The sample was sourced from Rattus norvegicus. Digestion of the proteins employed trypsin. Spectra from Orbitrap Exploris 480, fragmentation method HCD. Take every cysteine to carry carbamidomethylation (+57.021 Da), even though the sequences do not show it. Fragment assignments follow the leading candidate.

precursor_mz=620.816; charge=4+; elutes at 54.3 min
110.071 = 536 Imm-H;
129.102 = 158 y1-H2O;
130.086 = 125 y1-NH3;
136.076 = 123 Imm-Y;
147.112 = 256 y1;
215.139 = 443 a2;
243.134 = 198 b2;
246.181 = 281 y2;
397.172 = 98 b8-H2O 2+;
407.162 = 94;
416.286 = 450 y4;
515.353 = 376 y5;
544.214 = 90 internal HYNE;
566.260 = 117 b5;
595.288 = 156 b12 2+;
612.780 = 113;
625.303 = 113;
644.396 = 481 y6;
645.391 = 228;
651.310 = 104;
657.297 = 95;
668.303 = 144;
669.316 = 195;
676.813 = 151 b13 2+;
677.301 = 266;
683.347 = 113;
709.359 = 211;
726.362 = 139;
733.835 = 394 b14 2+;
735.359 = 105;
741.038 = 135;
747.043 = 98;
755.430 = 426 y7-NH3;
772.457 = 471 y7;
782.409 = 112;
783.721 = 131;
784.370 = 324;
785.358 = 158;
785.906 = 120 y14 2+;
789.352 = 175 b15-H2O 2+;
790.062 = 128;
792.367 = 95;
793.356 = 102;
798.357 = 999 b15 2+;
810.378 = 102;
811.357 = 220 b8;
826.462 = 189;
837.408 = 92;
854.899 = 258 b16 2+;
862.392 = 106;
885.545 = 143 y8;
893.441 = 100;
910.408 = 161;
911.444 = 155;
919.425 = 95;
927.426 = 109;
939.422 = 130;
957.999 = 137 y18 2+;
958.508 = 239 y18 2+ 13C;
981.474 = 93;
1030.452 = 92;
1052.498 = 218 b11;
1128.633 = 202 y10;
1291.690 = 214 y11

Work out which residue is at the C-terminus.
Lysine, i.e. K.

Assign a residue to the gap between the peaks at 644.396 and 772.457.
Observed difference: 128.061. Matching residue: glutamine (Q). Residue mass: 128.059.

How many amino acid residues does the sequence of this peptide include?
A total of 23 residues.

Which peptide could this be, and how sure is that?
LEEGHSSAVAAHYNELQEVGLVK
Confidence: 99%
Also possible: nothing close

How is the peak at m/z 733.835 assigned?
You are looking at b14 2+ at m/z 733.835, which corresponds to the first 14 residues (LEEGHSSAVAAHYN), charge 2+.

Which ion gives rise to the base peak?
The signal at m/z 798.357 is annotated b15 2+: the first 15 residues (LEEGHSSAVAAHYNE), charge 2+.

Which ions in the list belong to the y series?
y1, y2, y4, y5, y6, y7, y8, y10, y11, y14 and y18.